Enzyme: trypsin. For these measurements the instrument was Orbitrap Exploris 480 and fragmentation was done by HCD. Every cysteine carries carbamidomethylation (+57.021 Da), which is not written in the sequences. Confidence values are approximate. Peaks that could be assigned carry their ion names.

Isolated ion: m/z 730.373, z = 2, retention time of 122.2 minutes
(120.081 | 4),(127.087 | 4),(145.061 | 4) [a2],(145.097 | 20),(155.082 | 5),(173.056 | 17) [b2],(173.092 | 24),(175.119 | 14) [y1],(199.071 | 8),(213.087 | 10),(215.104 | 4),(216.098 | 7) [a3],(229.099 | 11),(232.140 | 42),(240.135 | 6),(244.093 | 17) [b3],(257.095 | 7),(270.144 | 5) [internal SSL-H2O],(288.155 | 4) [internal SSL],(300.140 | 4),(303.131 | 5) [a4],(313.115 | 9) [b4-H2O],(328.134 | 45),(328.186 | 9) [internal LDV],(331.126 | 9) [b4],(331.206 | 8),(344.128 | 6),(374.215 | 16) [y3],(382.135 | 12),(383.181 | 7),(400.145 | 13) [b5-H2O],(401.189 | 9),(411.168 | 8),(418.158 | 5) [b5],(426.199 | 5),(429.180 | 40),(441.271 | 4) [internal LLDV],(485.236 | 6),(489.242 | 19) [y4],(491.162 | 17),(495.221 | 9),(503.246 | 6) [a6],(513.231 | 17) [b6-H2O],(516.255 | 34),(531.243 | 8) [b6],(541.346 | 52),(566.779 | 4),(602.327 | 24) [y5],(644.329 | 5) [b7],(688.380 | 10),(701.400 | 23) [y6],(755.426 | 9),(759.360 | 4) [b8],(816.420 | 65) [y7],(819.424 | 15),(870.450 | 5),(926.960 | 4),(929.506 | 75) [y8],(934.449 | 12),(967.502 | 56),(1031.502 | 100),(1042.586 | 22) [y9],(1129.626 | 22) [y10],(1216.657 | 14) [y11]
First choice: DGASSLLDVLDAQR (near certain)
Monoisotopic mass: 1458.7314 Da
Bonds covered: 11 of 13
Observed mass: 1458.731 Da